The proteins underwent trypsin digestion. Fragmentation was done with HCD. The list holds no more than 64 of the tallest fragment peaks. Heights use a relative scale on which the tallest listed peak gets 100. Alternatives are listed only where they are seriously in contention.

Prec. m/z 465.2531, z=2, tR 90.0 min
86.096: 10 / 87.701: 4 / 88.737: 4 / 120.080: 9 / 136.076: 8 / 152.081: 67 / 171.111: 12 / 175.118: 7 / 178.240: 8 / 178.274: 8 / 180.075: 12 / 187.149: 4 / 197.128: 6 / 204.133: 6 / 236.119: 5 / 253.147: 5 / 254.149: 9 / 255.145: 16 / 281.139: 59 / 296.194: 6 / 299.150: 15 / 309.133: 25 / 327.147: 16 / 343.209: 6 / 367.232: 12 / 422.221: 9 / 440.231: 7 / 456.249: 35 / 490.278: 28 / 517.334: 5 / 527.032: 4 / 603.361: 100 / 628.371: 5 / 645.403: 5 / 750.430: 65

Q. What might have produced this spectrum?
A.
1) (ac)-HFLFAPR, probability 0.85
2) another sequence or form, probability 0.15

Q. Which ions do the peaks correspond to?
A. y1 = 175.118, y3 = 343.209, y4 = 490.278, y5 = 603.361, y6 = 750.430, b1 = 180.075, b2 = 327.147, b3 = 440.231, y2-17 = 255.145, b2-18 = 309.133, b3-18 = 422.221, a1 = 152.081, a2 = 299.150, precursor-18^2+ = 456.249, immonium L/I = 86.096, immonium F = 120.080

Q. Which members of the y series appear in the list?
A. y1, y3, y4, y5 and y6.

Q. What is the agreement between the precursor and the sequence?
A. Calculation gives m/z 465.2532, hence an error of -0.3 ppm.

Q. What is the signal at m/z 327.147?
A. At m/z 327.147: b2, corresponding to the first 2 residues (HF), charge 1+.